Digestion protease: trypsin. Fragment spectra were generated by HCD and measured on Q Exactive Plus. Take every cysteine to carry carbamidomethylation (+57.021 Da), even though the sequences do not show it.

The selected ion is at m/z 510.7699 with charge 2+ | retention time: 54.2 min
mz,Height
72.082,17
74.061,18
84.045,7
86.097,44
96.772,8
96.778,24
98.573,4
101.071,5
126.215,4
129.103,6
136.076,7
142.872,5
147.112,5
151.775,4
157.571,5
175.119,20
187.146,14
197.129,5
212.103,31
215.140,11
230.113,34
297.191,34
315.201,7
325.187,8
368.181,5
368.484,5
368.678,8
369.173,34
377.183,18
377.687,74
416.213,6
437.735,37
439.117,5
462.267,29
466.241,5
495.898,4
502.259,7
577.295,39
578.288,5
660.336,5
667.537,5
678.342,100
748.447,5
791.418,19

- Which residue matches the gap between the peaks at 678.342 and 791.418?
  A gap of 113.076 fits leucine or isoleucine (L/I), residue mass 113.084.

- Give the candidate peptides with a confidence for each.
  AGTLTDSSLR - confident

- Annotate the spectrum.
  [(74.061, "Imm-T"), (86.097, "Imm-L/I"), (101.071, "a(2)"), (175.119, "y(1)"), (187.146, "internal-TL-CO"), (197.129, "internal-TL-H2O"), (212.103, "b(3)-H2O"), (215.140, "internal-TL"), (230.113, "b(3)"), (325.187, "b(4)-H2O"), (437.735, "y(8)-H2O^2"), (462.267, "y(4)"), (466.241, "y(9)-H2O^2"), (502.259, "precursor-NH3^2"), (577.295, "y(5)"), (660.336, "y(6)-H2O"), (678.342, "y(6)"), (791.418, "y(7)")]

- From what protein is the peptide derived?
  Uncharacterized HTH-type transcriptional regulator YafC (yafC, P30864, Escherichia coli), residues 146 to 155.

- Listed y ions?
  y1, y4, y5, y6 and y7.

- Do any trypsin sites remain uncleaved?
  It has none.